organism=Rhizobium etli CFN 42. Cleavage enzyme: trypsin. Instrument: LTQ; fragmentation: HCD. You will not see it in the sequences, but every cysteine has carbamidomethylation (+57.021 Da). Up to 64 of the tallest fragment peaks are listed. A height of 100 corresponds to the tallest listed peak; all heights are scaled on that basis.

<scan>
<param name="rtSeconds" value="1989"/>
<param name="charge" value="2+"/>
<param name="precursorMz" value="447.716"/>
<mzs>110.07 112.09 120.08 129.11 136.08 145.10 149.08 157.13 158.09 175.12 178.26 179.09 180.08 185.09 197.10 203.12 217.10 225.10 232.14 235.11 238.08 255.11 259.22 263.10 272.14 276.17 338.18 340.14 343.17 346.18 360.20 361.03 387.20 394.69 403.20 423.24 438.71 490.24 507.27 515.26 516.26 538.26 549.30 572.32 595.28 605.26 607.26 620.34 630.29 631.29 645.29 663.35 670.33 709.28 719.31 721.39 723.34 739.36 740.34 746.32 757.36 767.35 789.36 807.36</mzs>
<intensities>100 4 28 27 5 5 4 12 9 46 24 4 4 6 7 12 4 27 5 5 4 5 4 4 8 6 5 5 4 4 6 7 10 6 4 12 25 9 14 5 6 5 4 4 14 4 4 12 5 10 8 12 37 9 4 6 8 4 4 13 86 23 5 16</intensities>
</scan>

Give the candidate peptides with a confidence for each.
  HSYFANR | 0.99

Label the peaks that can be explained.
* 110.07 = imm(H)
* 112.09 = imm(R-NH3)
* 120.08 = imm(F)
* 136.08 = imm(Y)
* 158.09 = y1-NH3
* 175.12 = y1
* 197.10 = a2
* 225.10 = b2
* 272.14 = y2-NH3
* 343.17 = y3-NH3
* 360.20 = y3
* 438.71 = parent-H2O++
* 490.24 = y4-NH3
* 507.27 = y4
* 670.33 = y5
* 739.36 = y6-H2O
* 740.34 = y6-NH3
* 757.36 = y6

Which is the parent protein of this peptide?
Hypothetical conserved protein (RHE_CH00896, Q2KBS9), residues 154 to 160.

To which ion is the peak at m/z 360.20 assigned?
The peak at m/z 360.20 is assigned to y3, which represents the last 3 residues (ANR), charge 1+.

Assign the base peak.
The ion at m/z 110.07 is imm(H), corresponding to the immonium ion of histidine.

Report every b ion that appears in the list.
b2.